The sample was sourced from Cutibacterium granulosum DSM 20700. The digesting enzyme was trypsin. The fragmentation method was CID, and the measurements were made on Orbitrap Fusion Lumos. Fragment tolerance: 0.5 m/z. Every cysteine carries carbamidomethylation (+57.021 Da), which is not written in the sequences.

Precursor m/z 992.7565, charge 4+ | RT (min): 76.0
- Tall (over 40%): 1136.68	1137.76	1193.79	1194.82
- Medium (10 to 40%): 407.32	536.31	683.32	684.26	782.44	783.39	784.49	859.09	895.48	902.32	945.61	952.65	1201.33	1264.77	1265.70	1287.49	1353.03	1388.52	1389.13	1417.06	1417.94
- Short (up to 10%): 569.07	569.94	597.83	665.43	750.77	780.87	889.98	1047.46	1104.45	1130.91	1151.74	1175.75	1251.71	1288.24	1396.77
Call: SALGHVITQQDIGQVISSTASHAVTAMAGPSGLVFETMR
Posterior probability: 90%
Not ruled out: none close
Modified residues: none
Theoretical neutral mass: 3966.9932 Da
Precursor mass error: +0.9 ppm
Share of listed intensity explained: 80%
Backbone bonds with an ion: 14 of 38
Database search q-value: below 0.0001
Protein's organism: Cutibacterium granulosum
Precursor neutral mass: 3966.997 Da
Order not shown by the fragments: S1-S21, H22-A23, T25-A26, P30-S31, T37-M38
Ion assignments:
| m/z | ion |
|---|---|
| 407.32 | y3+ |
| 536.31 | y4+ |
| 569.07 | y10++ |
| 665.43 | y5-H2O+ |
| 683.32 | y5+ |
| 684.26 | y5+ iso1 |
| 782.44 | y6+ |
| 783.39 | y6+ iso1 |
| 895.48 | y7+ |
| 902.32 | b27+++ |
| 952.65 | y8+ |
| 1047.46 | b21++ |
| 1136.68 | y10+ |
| 1137.76 | y10+ iso1 |
| 1151.74 | b23++ |
| 1175.75 | y11-H2O+ |
| 1193.79 | y11+ |
| 1194.82 | y11+ iso1 |
| 1201.33 | b24++ |
| 1251.71 | b25++ or y25-H2O++ |
| 1264.77 | y12+ |
| 1265.70 | b38+++ |
| 1287.49 | b26++ |
| 1353.03 | b27++ or y27++ |
| 1388.52 | b28++ |
| 1417.06 | b29++ |